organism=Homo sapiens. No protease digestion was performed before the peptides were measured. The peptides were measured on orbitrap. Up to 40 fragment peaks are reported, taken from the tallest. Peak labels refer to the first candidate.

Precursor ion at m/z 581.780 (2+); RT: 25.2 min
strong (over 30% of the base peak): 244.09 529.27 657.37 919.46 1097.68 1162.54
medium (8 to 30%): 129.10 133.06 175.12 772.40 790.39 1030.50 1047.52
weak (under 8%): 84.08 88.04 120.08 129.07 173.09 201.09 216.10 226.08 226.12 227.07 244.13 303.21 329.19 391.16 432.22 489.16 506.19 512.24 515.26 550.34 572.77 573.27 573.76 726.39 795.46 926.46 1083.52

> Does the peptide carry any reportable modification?
None to report.

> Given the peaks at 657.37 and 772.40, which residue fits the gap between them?
With a residue mass of 115.03, aspartate (D) matches the gap of 115.03.

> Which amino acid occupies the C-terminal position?
R, that is, arginine.

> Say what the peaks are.
175.12 -> y1, 432.22 -> y4, 529.27 -> y5, 657.37 -> y6, 329.19 -> y6++, 772.40 -> y7, 919.46 -> y8, 1047.52 -> y9, 244.09 -> b2, 506.19 -> b4, 1030.50 -> y9-NH3, 515.26 -> y9-H2O++, 226.08 -> b2-H2O, 227.07 -> b2-NH3, 88.04 -> a1, 216.10 -> a2, 573.27 -> precursor-NH3++, 129.07 -> GA internal, 173.09 -> AE-CO internal, 201.09 -> AE internal, 226.12 -> PGA internal, 244.13 -> DK internal, 84.08 -> Imm-K-NH3, 120.08 -> Imm-F

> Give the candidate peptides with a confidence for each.
DQFDKPGAER
Confidence: very strong, 99%

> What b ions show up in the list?
b2 and b4.